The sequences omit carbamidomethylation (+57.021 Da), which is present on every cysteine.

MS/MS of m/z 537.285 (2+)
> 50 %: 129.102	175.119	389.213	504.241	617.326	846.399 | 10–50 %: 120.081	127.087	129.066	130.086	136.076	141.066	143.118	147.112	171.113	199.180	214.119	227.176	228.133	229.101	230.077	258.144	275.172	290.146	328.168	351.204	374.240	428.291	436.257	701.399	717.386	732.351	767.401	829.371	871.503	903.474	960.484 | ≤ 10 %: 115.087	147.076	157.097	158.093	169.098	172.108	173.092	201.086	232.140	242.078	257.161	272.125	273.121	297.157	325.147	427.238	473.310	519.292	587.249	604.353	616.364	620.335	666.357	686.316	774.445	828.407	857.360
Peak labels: 147.112 y1 +K, 275.172 y2 +Q, 374.240 y3 +V, 473.310 y4 +V, 604.353 y5 +M, 701.399 y6 +P, 351.204 y6++, 903.474 y8 +SD, 960.484 y9 +G, 171.113 b2 +IG, 258.144 b3 +S, 129.102 y1-H2O, 130.086 y1-NH3, 257.161 y2-H2O, 143.118 a2, 328.168 int. PMV, 427.238 int. PMVV
Candidates, best first:
* IGSDPMVVQK [very strong]
Modifications: none
Chemical formula: C46H80N12O15S
Monoisotopic mass: 1072.5587 Da
Share of listed intensity explained: 30%
Bond coverage: 9 of 9
From protein: Elongation factor P (efp, Q1LKN7)
Location: 15-24
Peptide ends: one end was not made by the enzyme
Residues whose order the peaks leave open: none

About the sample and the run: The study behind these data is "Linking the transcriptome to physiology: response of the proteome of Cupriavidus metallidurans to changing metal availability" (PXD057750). In terms of species, the sample is from Cupriavidus metallidurans CH34. Recorded for this sample: medium: Tris-buffered mineral salt medium with sodium gluconate. Proteins were subjected to digestion with trypsin. Which instrument and fragmentation? Orbitrap Exploris 480 and HCD.